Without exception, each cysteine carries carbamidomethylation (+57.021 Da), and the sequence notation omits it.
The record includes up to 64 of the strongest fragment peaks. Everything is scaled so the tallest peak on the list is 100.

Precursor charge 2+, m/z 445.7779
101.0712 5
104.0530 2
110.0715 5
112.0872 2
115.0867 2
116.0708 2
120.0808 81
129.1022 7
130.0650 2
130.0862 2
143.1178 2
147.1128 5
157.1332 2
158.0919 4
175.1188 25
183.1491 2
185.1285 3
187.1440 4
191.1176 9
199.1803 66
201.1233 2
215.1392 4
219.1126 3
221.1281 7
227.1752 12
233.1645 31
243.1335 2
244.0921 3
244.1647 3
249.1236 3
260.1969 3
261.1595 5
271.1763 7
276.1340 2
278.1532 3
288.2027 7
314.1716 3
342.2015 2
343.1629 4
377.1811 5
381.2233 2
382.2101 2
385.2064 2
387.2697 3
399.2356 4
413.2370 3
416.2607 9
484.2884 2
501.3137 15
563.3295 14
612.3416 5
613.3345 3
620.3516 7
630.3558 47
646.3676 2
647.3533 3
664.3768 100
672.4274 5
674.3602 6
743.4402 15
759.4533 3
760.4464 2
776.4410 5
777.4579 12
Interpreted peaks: 175.1188 [y1], 288.2027 [y2], 416.2607 [y3], 563.3295 [y4], 664.3768 [y5], 777.4579 [y6], 227.1752 [b2], 158.0919 [y1-NH3], 271.1763 [y2-NH3], 399.2356 [y3-NH3], 646.3676 [y5-H2O], 647.3533 [y5-NH3], 759.4533 [y6-H2O], 199.1803 [a2], 187.1440 [internal IT-CO], 215.1392 [internal IT], 221.1281 [internal TF-CO], 249.1236 [internal TF], 276.1340 [internal FQ], 377.1811 [internal TFQ], 101.0712 [imm(Q)], 112.0872 [imm(R-NH3)], 120.0808 [imm(F)]
Peptide call: LITFQLR
Assignment confidence: 0.99
Alternatives: none
Elemental formula: C42H71N11O10
Calculated mass: 889.5385 Da
Intensity explained: 62%
Backbone bonds with an ion: 6 of 6
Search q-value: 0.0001
From protein: E3 ubiquitin-protein ligase TRIM33 (TRIM33, Q9UPN9)
Observed mass: 889.541 Da

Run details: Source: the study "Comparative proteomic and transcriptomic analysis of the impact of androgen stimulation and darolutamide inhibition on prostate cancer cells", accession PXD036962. The sample originates from Homo sapiens. Experimental condition: strain: VCaP; material: prostate cancer cell line. Digested with trypsin. The peptide ions were fragmented by HCD; the mass spectrometer was Q Exactive Plus.